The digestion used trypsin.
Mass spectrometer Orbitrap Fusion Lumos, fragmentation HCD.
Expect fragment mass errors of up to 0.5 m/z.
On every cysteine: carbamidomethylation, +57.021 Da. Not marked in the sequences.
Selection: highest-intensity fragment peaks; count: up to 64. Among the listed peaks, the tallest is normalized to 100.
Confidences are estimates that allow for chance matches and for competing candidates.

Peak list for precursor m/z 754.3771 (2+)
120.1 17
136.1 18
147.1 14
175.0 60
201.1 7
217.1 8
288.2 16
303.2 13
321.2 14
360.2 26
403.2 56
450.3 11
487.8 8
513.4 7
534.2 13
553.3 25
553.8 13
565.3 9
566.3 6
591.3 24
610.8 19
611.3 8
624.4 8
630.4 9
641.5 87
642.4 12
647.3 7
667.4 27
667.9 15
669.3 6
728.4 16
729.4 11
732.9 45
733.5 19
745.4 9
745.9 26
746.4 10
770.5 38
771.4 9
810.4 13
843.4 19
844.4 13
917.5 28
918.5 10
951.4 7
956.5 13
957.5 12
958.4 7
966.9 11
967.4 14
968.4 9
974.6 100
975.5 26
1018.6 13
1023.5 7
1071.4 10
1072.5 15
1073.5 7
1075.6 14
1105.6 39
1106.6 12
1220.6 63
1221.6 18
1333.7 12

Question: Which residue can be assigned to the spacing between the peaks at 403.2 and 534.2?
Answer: The interval measures 131.0 and matches methionine (M), residue mass 131.0.

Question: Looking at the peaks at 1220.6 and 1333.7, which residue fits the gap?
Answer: For a gap of 113.1, the match is leucine or isoleucine (L/I), with residue mass 113.1.

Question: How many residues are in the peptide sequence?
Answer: Residues: 12.

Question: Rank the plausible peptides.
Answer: (+43.01)-MLDMGFEPQIRK
P(correct): 0.90

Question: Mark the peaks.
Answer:
303.2,y2
641.5,y5
770.5,y6
917.5,y7
974.6,y8
487.8,y8 2+
1105.6,y9
553.3,y9 2+
1220.6,y10
610.8,y10 2+
1333.7,y11
667.4,y11 2+
175.0,b1
288.2,b2
403.2,b3
534.2,b4
591.3,b5
624.4,y5-NH3
956.5,y8-H2O
147.1,y1 or a1
745.4,p-H2O 2+
120.1,immonium F
642.4,y5 iso1
771.4,y6 iso1
918.5,y7 iso1
975.5,y8 iso1
1106.6,y9 iso1
1221.6,y10 iso1

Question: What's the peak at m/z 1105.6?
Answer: The peak at m/z 1105.6 is y9: the last 9 residues (MGFEPQIRK), charge 1+.

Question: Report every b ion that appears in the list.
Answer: b1, b2, b3, b4 and b5.

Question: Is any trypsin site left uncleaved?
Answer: Number missed: 1, directly after R11.

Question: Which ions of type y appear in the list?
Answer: y2, y5, y6, y7, y8, y9, y10 and y11.